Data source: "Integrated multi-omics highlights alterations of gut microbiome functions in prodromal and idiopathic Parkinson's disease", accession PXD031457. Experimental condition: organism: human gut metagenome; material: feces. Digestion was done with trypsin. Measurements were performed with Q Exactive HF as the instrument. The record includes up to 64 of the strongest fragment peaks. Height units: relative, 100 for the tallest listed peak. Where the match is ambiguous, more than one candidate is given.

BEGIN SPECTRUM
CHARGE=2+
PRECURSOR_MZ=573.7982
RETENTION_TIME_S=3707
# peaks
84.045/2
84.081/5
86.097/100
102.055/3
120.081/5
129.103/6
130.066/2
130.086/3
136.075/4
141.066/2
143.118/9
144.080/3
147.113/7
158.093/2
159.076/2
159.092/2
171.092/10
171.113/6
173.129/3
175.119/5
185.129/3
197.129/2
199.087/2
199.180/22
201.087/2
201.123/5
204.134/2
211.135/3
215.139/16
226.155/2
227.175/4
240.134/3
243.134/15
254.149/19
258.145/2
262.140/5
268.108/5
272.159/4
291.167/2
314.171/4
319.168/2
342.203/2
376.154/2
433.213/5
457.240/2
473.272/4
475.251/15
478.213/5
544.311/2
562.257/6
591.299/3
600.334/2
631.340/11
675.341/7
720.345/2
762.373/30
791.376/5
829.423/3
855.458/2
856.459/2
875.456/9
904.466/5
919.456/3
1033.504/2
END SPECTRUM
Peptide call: IEIAEISEDK (confident)
Molecular formula: C49H83N11O20; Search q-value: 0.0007; Order not fixed by the main ion series: S7-E8
Explained peaks:
* 84.045 = imm E-H2O
* 84.081 = imm K-NH3
* 86.097 = imm L/I
* 102.055 = imm E
* 129.103 = y1-H2O
* 130.086 = y1-NH3
* 147.113 = y1
* 215.139 = a2
* 243.134 = b2
* 262.140 = y2
* 314.171 = EIA internal
* 478.213 = y4
* 591.299 = y5
* 720.345 = y6
* 791.376 = y7
* 904.466 = y8
* 1033.504 = y9